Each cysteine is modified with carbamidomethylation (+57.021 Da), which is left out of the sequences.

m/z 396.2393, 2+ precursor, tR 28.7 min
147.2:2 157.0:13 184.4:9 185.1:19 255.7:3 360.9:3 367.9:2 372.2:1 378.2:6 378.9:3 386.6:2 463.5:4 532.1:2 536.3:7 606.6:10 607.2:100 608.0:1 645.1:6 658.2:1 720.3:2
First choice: ALAEFIK
Confidence: 0.98
Modifications: none
Chemical formula: C38H62N8O10
Monoisotopic mass: 790.4589 Da
Precursor error: +6.5 ppm
Bonds covered: 4 of 6
From protein: Threonine--tRNA ligase (thrS, A0A2T5IQX5)
Taxon: Trichococcus patagoniensis
Order not shown by the fragments: E4-I6
What each peak is: y4 = 536.3, y5 = 607.2, y6++ = 360.9, b2 = 185.1, b6 = 645.1, a2 = 157.0

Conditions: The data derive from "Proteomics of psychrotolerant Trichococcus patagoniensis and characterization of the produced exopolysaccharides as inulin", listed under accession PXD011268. Sample from Trichococcus patagoniensis. Experimental condition: strain: DSM 18806T; material: cells; treatment: growth at 0 °C; extract: French press lysate, in-gel tryptic digest; fraction: gel slice c. Proteolytic enzyme: trypsin. Precursors were fragmented using CID; instrument: LTQ Orbitrap. Fragment m/z values are accurate only to about 0.5.